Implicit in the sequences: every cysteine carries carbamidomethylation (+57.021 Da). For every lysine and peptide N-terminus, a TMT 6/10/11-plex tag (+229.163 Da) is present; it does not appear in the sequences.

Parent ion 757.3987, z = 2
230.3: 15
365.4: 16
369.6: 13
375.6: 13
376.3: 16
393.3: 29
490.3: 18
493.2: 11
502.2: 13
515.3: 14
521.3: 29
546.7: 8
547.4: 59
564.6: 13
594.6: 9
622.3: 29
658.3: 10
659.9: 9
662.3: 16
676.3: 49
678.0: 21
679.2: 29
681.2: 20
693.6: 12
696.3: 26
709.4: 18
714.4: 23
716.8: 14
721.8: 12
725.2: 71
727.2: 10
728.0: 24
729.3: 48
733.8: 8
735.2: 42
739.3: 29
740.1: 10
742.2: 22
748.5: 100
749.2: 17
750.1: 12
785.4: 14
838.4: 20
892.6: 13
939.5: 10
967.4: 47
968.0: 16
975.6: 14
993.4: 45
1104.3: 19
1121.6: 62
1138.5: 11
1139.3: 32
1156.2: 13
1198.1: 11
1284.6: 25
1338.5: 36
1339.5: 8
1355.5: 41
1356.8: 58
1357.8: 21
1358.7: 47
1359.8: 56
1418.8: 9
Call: YQTSEEGNK [secure, 99%]
Chemical formula: C59[13C]8H106N14[15N]2O23
Precursor mass error: +0.2 ppm
Bond coverage: 8 of 8
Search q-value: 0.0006
Taxon: Mus musculus
Measured neutral mass: 1512.783 Da
Residues whose order the peaks leave open: none
Fragment assignments: 365.4 is a(1); 376.3 is y(1); 393.3 is b(1); 490.3 is y(2); 493.2 is a(2); 521.3 is b(2); 547.4 is y(3); 622.3 is b(3); 658.3 is y(4)-H2O; 676.3 is y(4); 709.4 is b(4); 748.5 is prec-H2O++; 838.4 is b(5); 892.6 is y(6); 967.4 is b(6); 975.6 is y(7)-H2O; 993.4 is y(7); 1121.6 is y(8); 1138.5 is b(8)

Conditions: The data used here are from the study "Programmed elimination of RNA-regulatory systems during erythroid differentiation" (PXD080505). The study's record names Homo sapiens and Mus musculus. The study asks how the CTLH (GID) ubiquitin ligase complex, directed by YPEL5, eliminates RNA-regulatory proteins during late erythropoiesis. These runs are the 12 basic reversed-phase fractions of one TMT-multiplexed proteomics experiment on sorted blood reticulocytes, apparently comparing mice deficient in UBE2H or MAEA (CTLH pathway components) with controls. Sorted reticulocytes lysed in urea, reduced/alkylated, chloroform-methanol precipitated, Trypsin/LysC digested, TMT labeled, pooled, basic pH reversed-phase fractionated (12 fractions), nanoLC on Accucore C18, Orbitrap Lumos/Ascend with FAIMS in SPS-MS3 mode. Sample details: material: sorted blood reticulocytes; method: TMT multiplexed, SPS-MS3 with FAIMS; fraction: BPRP fraction 10. Cleaved with trypsin. The technique used to fragment the peptides was CID. Fragments were measured at unit resolution, so match them within 0.5 m/z.